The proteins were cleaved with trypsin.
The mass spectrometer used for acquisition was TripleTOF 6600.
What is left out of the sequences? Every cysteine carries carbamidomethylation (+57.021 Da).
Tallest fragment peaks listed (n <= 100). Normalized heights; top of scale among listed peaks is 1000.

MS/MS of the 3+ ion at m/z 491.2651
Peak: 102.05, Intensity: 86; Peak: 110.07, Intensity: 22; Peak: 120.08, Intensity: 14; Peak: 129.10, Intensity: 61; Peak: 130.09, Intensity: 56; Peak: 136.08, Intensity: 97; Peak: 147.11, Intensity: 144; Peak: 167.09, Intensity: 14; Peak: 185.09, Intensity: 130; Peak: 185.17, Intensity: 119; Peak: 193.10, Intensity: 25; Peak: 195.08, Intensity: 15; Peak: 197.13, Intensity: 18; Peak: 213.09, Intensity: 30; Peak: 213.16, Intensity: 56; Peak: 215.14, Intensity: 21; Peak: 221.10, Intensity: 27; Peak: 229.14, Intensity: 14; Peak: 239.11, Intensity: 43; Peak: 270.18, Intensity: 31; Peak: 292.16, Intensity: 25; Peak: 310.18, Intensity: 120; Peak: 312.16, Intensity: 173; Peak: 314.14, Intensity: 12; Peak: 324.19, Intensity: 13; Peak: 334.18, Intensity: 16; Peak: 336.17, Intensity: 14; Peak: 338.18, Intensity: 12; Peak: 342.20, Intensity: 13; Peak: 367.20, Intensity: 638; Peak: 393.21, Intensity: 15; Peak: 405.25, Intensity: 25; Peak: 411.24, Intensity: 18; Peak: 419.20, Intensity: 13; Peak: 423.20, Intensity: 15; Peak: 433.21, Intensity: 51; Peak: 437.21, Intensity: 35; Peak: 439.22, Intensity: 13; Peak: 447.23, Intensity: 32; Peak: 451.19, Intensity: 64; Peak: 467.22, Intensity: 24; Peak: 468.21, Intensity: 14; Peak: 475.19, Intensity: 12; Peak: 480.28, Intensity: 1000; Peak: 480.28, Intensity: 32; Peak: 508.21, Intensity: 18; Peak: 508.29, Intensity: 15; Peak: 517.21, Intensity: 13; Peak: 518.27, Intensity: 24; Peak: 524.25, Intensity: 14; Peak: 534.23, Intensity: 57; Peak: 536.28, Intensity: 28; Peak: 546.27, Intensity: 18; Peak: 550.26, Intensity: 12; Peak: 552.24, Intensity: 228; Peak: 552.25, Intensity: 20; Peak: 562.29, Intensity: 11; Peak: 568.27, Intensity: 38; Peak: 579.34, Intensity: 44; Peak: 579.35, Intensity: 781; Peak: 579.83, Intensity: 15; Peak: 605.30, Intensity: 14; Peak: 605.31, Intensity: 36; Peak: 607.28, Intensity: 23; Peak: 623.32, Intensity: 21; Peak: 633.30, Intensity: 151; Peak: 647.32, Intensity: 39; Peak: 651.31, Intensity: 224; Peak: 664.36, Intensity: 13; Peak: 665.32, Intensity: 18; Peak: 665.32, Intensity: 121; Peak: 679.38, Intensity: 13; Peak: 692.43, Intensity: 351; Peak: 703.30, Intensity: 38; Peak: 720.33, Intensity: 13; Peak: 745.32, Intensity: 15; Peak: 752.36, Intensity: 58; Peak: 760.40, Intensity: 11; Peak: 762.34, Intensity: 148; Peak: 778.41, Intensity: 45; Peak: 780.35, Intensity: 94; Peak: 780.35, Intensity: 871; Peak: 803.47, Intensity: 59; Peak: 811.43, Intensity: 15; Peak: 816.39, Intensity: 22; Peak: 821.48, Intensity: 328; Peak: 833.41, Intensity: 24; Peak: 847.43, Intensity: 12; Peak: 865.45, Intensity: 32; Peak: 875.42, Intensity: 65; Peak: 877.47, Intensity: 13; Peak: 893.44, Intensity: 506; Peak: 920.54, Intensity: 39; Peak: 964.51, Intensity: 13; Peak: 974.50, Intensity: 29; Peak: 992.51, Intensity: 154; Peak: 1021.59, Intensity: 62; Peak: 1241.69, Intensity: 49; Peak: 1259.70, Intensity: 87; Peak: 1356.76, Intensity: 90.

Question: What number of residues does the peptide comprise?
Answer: Peptide length = 13 residues.

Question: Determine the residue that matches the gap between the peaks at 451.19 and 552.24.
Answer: Spacing 101.05 -> threonine (T), residue mass 101.05.

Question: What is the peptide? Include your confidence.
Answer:
#1 DPTHTVEIVIGYK (prob. 99%)

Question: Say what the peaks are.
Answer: 102.05 [Imm-E] | 110.07 [Imm-H] | 129.10 [y1-18] | 130.09 [y1-17] | 136.08 [Imm-Y] | 147.11 [y1] | 185.09 [a2] | 185.17 [IV-28 internal] | 213.09 [b2] | 213.16 [IV internal] | 221.10 [TH-18 internal] | 239.11 [TH internal] | 270.18 [VIG internal] | 310.18 [y2] | 314.14 [b3] | 324.19 [VEI-18 internal] | 334.18 [IGY internal] | 336.17 [PTH internal] | 342.20 [VEI internal] | 367.20 [y3] | 423.20 [a4] | 437.21 [PTHT internal] | 451.19 [b4] | 467.22 [HTVE internal] | 480.28 [y4] | 524.25 [a5] | 534.23 [b5-18] | 552.24 [b5] | 579.35 [y5] | 579.83 [y10^2] | 623.32 [a6] | 633.30 [b6-18] | 651.31 [b6] | 665.32 [PTHTVE internal] | 692.43 [y6] | 752.36 [a7] | 762.34 [b7-18] | 780.35 [b7] | 803.47 [y7-18] | 821.48 [y7] | 865.45 [a8] | 875.42 [b8-18] | 893.44 [b8] | 920.54 [y8] | 964.51 [a9] | 974.50 [b9-18] | 992.51 [b9] | 1021.59 [y9] | 1241.69 [y11-18] | 1259.70 [y11] | 1356.76 [y12]

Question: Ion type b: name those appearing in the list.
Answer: b2, b3, b4, b5, b6, b7, b8 and b9.

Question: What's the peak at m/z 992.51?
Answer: The ion observed at m/z 992.51 is b9. It represents the first 9 residues (DPTHTVEIV), charge 1+.

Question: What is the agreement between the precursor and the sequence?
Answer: Theory gives m/z 491.2646; the error is then +1.1 ppm.

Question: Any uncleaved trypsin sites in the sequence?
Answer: It has none.